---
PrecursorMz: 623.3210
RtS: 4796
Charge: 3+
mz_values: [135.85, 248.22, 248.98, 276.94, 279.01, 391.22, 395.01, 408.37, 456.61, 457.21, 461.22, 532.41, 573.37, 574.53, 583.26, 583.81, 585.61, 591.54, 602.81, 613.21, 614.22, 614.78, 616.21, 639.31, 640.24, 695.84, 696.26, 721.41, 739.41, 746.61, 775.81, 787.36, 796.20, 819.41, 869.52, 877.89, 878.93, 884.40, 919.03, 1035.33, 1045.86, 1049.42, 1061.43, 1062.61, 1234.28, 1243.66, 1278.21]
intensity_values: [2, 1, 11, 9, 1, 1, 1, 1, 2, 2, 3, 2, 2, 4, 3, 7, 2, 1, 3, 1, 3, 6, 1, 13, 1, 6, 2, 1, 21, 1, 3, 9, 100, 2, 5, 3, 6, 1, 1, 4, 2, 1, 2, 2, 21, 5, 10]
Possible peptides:
#1 LYNSLLENAETEDTKK [firm]
Modifications: none
Chemical formula: C80H130N20O31
Precursor mass error: +10.7 ppm
Matched intensity: 62%
Protein's organism: Desulfonema magnum
Neutral mass: 1866.941 Da
Assigned peaks:
* 135.85 = Imm-Y
* 248.98 = a2
* 276.94 = b2
* 583.26 = y10++
* 639.31 = y11++
* 695.84 = y12++
* 739.41 = y13++
* 787.36 = y14-H2O++
* 796.20 = y14++
* 877.89 = y15++
* 1035.33 = y9

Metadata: The sample material stems from Desulfonema magnum str. Montpellier. Recorded for this sample: material: cells; medium: malate; extract: whole-cell lysate, in-solution tryptic digest (shotgun). Enzymatic digestion was performed using trypsin. Instrument of acquisition: Bruker Daltonics amaZon series. MS2 resolution: low (0.5 m/z tolerance).